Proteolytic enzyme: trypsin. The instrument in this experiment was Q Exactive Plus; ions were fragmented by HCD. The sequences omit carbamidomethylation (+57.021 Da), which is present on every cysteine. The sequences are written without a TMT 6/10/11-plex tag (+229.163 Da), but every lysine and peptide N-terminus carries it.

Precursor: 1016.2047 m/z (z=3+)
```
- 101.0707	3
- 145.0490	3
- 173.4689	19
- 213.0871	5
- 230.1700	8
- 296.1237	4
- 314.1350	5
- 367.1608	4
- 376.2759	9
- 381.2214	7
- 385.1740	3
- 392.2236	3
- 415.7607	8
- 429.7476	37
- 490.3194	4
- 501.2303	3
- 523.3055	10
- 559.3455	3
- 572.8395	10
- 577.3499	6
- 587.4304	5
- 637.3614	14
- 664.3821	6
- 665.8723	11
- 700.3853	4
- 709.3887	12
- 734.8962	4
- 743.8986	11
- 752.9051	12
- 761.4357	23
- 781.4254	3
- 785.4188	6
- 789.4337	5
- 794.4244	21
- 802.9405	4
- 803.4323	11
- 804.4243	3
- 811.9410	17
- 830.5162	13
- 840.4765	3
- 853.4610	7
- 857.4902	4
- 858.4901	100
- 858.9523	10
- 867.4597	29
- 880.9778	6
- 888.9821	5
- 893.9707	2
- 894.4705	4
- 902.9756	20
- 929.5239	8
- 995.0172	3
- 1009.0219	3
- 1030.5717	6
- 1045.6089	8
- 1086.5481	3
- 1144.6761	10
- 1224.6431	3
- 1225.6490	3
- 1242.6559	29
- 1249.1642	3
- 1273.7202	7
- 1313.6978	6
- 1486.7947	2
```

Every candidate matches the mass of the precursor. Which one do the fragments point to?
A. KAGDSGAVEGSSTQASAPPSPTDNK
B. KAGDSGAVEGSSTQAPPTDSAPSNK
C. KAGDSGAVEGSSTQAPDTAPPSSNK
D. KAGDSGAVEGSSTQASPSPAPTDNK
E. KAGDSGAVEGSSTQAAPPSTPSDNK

The answer is KAGDSGAVEGSSTQAPDTAPPSSNK, option C. Matching the b and y ions to the spectrum gives 19 for A, 20 for B, 28 for C, 20 for D and 20 for E.

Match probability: 99%
Peak identities: 101.0707 immonium Q; 213.0871 int(PD); 230.1700 whole tag; 296.1237 int(PDT-H2O); 314.1350 int(PDT); 376.2759 y1; 381.2214 y5²⁺; 385.1740 int(APDT); 415.7607 b4²⁺; 429.7476 y6²⁺; 490.3194 y2; 523.3055 b7²⁺; 559.3455 y3-H2O; 572.8395 b8²⁺; 577.3499 y3; 587.4304 b1; 637.3614 b9²⁺; 664.3821 y4; 665.8723 b10²⁺; 700.3853 b11-H2O²⁺; 709.3887 b11²⁺; 743.8986 b12-H2O²⁺; 752.9051 b12²⁺; 761.4357 y5; 794.4244 b13-H2O²⁺; 803.4323 b13²⁺; 830.5162 b4; 840.4765 y6-H2O; 858.4901 y6; 858.9523 b14-NH3²⁺; 867.4597 b14²⁺; 893.9707 b15-H2O²⁺; 894.4705 b15-NH3²⁺; 902.9756 b15²⁺; 929.5239 y7; 1009.0219 b17²⁺; 1030.5717 y8; 1045.6089 b7; 1086.5481 b19-NH3²⁺; 1144.6761 b8; 1224.6431 y10-H2O; 1225.6490 y10-H2O 13C; 1242.6559 y10; 1273.7202 b9; 1313.6978 y11; 1486.7947 b12-H2O